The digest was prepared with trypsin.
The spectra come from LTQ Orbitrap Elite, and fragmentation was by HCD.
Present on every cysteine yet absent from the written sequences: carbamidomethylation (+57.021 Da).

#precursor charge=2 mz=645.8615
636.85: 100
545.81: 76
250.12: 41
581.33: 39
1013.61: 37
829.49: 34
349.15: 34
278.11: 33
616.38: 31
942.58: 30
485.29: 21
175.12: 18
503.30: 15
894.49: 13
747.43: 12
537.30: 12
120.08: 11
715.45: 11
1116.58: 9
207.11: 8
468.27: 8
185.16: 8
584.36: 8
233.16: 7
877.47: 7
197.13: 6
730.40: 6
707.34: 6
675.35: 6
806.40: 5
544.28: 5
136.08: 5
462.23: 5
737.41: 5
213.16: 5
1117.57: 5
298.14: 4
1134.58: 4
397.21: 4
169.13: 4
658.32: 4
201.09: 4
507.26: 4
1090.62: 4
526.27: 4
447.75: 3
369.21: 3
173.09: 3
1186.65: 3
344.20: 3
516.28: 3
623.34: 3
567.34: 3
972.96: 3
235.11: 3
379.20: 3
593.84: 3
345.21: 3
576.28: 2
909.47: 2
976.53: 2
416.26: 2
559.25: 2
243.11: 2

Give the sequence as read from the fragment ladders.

Precursor neutral mass is 1289.708 Da (m/z 645.8615, charge state 2+).

Beginning at water plus a proton (19.018), read the y ions from the C-terminus:
y1 175.12: +156.10 = R
y3 416.26: +241.14 = a gap (could be L/I + Q, in either order)
y4 503.30: +87.04 = S
y5 616.38: +113.08 = L/I
y6 715.45: +99.07 = V
y7 829.49: +114.04 = N
y8 942.58: +113.09 = L/I
y9 1013.61: +71.03 = A
From the last y ion up to MH+: 277.11 = a gap (could be N + Y, in either order)

Reading from the N-terminal end, the b series starts at a proton (1.007):
b2 278.11: +277.10 = a gap (could be N + Y, in either order)
b3 349.15: +71.04 = A
b4 462.23: +113.08 = L/I
b5 576.28: +114.05 = N
b6 675.35: +99.07 = V

These singly charged ions give only part of the sequence: {277.10}ALNVLS{241.14}R. L stands for leucine or isoleucine, which have the same mass.

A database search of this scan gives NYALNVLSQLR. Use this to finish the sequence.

The gap of 277.10 is NY, calculated 277.106.
The gap of 241.14 is QL, calculated 241.143.
The whole peptide comes to 1289.709 Da, against 1289.708 measured.

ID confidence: 0.99
Peak identities: Imm-Y = 136.08, y1 = 175.12, int(VL-CO) = 185.16, int(YA-CO) = 207.11, int(VL) = 213.16, int(YA) = 235.11, a2 = 250.12, b2 = 278.11, b3 = 349.15, y3 = 416.26, b4 = 462.23, y4 = 503.30, b5-NH3 = 559.25, b5 = 576.28, y5 = 616.38, b6-NH3 = 658.32, b6 = 675.35, y6 = 715.45, y7 = 829.49, y8 = 942.58, y9 = 1013.61